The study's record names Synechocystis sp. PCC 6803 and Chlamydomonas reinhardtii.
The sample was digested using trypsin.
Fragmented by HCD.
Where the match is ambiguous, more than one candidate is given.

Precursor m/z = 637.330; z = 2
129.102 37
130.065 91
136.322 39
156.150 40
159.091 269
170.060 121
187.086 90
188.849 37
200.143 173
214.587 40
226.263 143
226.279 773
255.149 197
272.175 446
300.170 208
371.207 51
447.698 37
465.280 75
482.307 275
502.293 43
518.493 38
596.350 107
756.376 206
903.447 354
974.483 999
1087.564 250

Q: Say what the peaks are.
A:
- 482.307: y4
- 596.350: y5
- 756.376: y6
- 903.447: y7
- 974.483: y8
- 1087.564: y9
- 300.170: b2
- 371.207: b3
- 465.280: y4-NH3
- 272.175: a2
- 159.091: imm. W

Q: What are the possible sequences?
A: WLAFC(cam)NPPLR (confidence 99%)

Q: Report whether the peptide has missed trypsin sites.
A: Zero missed sites.

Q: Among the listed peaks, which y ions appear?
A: y4, y5, y6, y7, y8 and y9.

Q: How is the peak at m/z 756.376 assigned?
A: The signal at m/z 756.376 corresponds to y6, namely the last 6 residues (CNPPLR), charge 1+.

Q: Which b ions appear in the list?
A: b2 and b3.